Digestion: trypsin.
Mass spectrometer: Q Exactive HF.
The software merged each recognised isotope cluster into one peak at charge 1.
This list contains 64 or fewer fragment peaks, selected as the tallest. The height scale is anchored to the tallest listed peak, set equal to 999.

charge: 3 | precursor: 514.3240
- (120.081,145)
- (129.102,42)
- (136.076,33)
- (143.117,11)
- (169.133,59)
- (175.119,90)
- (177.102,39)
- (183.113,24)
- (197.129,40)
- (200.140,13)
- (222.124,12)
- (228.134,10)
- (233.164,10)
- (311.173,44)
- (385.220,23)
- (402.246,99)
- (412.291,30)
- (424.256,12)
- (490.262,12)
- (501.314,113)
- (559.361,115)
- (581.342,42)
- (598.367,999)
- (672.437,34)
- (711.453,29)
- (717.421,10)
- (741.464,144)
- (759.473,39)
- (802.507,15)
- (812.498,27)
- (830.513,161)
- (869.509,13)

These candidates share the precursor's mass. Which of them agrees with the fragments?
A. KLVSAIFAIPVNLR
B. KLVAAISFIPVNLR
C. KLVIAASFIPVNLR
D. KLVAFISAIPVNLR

D.

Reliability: 99%
Peak assignments: 120.081: immonium F | 169.133: internal PV-CO | 175.119: y1 | 197.129: internal PV | 200.140: internal NL-CO | 228.134: internal NL | 311.173: internal PVN | 385.220: y3-NH3 | 402.246: y3 | 412.291: b4 | 424.256: internal IPVN | 501.314: y4 | 559.361: b5 | 581.342: y5-NH3 | 598.367: y5 | 672.437: b6 | 711.453: y6 | 741.464: b7-H2O | 759.473: b7 | 812.498: b8-H2O | 830.513: b8 | 869.509: y8